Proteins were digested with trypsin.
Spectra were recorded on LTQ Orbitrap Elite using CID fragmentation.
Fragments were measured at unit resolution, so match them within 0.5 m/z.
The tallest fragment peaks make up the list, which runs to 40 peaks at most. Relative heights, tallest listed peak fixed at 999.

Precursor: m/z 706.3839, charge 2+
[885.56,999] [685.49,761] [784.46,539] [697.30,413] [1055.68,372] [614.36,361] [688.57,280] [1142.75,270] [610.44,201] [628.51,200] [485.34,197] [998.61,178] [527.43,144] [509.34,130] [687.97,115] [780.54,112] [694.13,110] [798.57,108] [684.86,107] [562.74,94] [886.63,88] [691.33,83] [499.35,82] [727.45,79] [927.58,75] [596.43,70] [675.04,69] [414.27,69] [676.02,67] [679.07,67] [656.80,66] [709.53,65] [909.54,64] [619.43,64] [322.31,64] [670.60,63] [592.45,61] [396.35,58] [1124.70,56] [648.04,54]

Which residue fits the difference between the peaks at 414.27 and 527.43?
The observed gap, 113.16, agrees with the residue mass of leucine or isoleucine (L/I), 113.08.

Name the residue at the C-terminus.
Arginine (R)

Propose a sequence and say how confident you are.
- VGLSGLTVAEYFR	high, 99%

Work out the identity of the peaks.
322.31: y2
396.35: b5-H2O
414.27: b5
485.34: y3
509.34: b6-H2O
527.43: b6
596.43: y4-H2O
610.44: b7-H2O
614.36: y4
628.51: b7 or y11^2
648.04: y12-H2O^2
685.49: y5
697.30: parent-H2O^2
709.53: b8-H2O
727.45: b8
780.54: b9-H2O
784.46: y6
798.57: b9
885.56: y7
886.63: y7 iso1
909.54: b10-H2O
927.58: b10
998.61: y8
1055.68: y9
1124.70: y10-H2O
1142.75: y10

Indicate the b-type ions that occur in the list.
b5, b6, b8, b9 and b10.

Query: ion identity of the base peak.
m/z 885.56 is labelled y7, which refers to the last 7 residues (TVAEYFR), charge 1+.

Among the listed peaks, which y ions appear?
y2, y3, y4, y5, y6, y7, y8, y9 and y10.

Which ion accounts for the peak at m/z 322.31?
The signal at m/z 322.31 is annotated y2: the last 2 residues (FR), charge 1+.